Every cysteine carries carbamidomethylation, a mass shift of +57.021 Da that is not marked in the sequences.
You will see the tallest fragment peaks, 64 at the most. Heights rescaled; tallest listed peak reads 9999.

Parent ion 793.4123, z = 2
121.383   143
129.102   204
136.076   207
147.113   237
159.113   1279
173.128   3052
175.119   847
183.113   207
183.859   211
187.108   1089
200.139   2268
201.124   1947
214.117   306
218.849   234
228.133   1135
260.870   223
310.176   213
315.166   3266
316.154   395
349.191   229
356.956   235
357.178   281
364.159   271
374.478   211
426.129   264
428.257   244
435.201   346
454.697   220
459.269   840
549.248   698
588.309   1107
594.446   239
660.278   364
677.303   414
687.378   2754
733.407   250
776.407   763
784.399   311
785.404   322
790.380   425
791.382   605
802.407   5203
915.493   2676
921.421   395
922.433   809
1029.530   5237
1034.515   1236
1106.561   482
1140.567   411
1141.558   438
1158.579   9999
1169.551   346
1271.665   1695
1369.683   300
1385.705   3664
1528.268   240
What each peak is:
mz,ion
175.12,y1
459.27,y4
588.31,y5
687.38,y6
802.41,y7
915.49,y8
1029.53,y9
1158.58,y10
1271.67,y11
1385.71,y12
201.12,b2
315.17,b3
428.26,b4
1140.57,y10-H2O
1141.56,y10-NH3
183.11,b2-H2O
173.13,a2
200.14,internal NI-CO
214.12,internal VN
228.13,internal NI
357.18,internal NIE
Possible sequences:
  TVNIENIDVENVAR 99%
Modifications: none
Theoretical neutral mass: 1584.8107 Da
Error: -0.4 ppm
Bond coverage: 10 of 13
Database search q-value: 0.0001

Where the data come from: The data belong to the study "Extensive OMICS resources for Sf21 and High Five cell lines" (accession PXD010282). The study covers Spodoptera frugiperda and Trichoplusia ni. Sample conditions: strain: High Five; material: cells; extract: tryptic peptides, high pH reversed-phase prefractionated; method: MaxQuant Andromeda peak list, HCD FTMS. Protease: trypsin. The peak lists were processed by MaxQuant, which moves fragments of known charge to their 1+ m/z.